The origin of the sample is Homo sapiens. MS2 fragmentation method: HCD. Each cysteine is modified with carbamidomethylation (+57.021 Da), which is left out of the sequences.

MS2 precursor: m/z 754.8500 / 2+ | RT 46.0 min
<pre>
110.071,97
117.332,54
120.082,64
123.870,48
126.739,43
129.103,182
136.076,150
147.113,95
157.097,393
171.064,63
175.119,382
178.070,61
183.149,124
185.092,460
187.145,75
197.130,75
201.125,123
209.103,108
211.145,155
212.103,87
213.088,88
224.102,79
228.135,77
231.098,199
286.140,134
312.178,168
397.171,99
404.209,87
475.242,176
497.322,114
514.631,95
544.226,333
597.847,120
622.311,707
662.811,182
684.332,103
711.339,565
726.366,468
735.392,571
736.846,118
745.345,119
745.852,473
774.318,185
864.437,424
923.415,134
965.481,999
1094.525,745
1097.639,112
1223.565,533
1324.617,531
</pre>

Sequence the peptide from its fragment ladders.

The precursor's neutral mass is 1507.685 Da, given m/z 754.8500 and charge 2+.

y ions: C-terminus first, starting mass water plus a proton (19.018):
y1 175.119: +156.101 = R
y2 312.178: +137.059 = H
y3 475.242: +163.064 = Y
y4 622.311: +147.069 = F
y5 735.392: +113.081 = L/I
y6 864.437: +129.045 = E
y7 965.481: +101.044 = T
y8 1094.525: +129.044 = E
y9 1223.565: +129.040 = E
y10 1324.617: +101.052 = T
From the last y ion to the intact peptide (MH+): 184.08 = a gap consistent with P + S

Starting from a proton (1.007), the b series reads from the N-terminus:
b2 185.092: +184.085 = a gap consistent with P + S
b3 286.140: +101.048 = T
b5 544.226: +258.086 = maybe E + E
b7 774.318: +230.092 = a gap consistent with E + T, or M + V

Partial sequence: (184.085 Da)TEETELFYHR. Mass does not tell L from I, so L stands for either.

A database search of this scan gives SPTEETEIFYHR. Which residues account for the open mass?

184.085 Da is SP, whose residues add up to 184.085.
Whole peptide: calculated 1507.694 Da, measured 1507.685.

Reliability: probable
Identified fragments:
y1 +R 175.12
y2 +H 312.18
y3 +Y 475.24
y4 +F 622.31
y5 +I 735.39
y6 +E 864.44
y7 +T 965.48
y8 +E 1094.53
y9 +E 1223.57
y10 +T 1324.62
y10 2+ 662.81
y11 2+ +P 711.34
b2 +SP 185.09
b3 +T 286.14
b5 +EE 544.23
b7 +TE 774.32
b4-H2O 397.17
a2 157.10
p-H2O 2+ 745.85
int(TE-H2O) 213.09
int(TE) 231.10
immonium H 110.07
immonium F 120.08
immonium Y 136.08